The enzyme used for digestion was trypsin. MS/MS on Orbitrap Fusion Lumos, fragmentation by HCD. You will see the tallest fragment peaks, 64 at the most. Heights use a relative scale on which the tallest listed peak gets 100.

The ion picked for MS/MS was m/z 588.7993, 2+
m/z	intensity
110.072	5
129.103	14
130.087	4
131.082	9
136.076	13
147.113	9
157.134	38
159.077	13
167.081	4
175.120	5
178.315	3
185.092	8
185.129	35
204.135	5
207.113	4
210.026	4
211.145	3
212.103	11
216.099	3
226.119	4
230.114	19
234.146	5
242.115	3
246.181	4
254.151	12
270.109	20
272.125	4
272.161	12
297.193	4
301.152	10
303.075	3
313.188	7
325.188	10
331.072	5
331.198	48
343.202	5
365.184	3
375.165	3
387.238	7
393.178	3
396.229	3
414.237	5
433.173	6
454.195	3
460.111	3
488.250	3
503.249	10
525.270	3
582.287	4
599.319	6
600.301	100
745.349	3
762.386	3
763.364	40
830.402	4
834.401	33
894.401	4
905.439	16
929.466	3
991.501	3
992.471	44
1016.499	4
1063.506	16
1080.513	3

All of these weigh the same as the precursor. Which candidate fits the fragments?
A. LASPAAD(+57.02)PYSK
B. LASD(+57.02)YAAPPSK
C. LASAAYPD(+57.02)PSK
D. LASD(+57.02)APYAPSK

Option: C; peptide: LASAAYPD(+57.02)PSK. Matched b and y fragment ions: 7 for A, 8 for B, 14 for C and 8 for D.

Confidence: probable
Assigned peaks: 129.103 is y1-H2O | 130.087 is y1-NH3 | 131.082 is int AS-CO | 136.076 is imm(Y) | 147.113 is y1 | 157.134 is a2 | 159.077 is int AS | 167.081 is int PS-H2O | 185.092 is int PS | 185.129 is b2 | 212.103 is int ASA-H2O | 230.114 is int ASA | 234.146 is y2 | 242.115 is int PD(+57.02)-CO | 254.151 is b3-H2O | 270.109 is int PD(+57.02) | 272.161 is b3 | 301.152 is int ASAA | 313.188 is y3-H2O | 325.188 is b4-H2O | 331.198 is y3 | 343.202 is b4 | 393.178 is int SAAY | 396.229 is b5-H2O | 414.237 is b5 | 433.173 is int YPD(+57.02) | 454.195 is int PD(+57.02)PS | 503.249 is y4 | 582.287 is y5-H2O | 600.301 is y5 | 745.349 is y6-H2O | 763.364 is y6 | 834.401 is y7 | 905.439 is y8 | 992.471 is y9 | 1063.506 is y10